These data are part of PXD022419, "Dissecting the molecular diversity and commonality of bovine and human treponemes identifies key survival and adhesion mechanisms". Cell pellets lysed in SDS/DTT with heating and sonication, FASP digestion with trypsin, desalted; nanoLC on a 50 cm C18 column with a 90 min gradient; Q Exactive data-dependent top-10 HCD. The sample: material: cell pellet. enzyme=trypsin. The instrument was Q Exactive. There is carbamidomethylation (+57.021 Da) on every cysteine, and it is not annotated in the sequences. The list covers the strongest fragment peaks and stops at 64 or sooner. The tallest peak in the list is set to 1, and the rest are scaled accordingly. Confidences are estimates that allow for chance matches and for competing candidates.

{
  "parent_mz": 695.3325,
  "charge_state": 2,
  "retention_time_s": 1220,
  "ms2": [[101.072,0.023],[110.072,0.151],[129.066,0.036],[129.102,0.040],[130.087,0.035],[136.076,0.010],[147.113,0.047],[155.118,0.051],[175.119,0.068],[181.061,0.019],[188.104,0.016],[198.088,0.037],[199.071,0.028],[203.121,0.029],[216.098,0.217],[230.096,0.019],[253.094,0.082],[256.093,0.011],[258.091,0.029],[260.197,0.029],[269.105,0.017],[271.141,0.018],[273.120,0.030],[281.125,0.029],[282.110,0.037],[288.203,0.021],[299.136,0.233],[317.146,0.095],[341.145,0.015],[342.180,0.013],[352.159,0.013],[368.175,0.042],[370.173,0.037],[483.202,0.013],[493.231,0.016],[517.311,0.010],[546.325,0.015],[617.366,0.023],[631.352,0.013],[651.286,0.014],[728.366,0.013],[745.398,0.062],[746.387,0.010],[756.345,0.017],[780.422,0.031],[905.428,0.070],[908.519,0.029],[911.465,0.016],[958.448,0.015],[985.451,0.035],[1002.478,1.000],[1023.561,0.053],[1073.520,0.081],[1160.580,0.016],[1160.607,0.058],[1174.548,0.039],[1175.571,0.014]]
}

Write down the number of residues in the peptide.
Peptide length = 12 residues.

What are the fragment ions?
y1 = 175.119 | y2 = 288.203 | y4 = 517.311 | y5 = 631.352 | y6 = 745.398 | y7 = 905.428 | y8 = 1002.478 | y9 = 1073.520 | b2 = 216.098 | b3 = 317.146 | y6-NH3 = 728.366 | y8-NH3 = 985.451 | y8-NH3^2 = 493.231 | b2-H2O = 198.088 | b2-NH3 = 199.071 | b3-H2O = 299.136 | b4-H2O = 370.173 | a2 = 188.104 | int. PC-CO = 230.096 | int. PC = 258.091 | imm Q = 101.072

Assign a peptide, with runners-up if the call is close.
TNTAPCNNQTLR (0.99)
Another precursor seems to contribute: VMHDKYAGTQIK (2+), giving y1 = 147.113 | y2 = 260.197 | b3 = 368.175 | b4 = 483.202 | y5 = 546.325 | y6 = 617.366 | y7 = 780.422 | y8 = 908.519 | y10 = 1160.607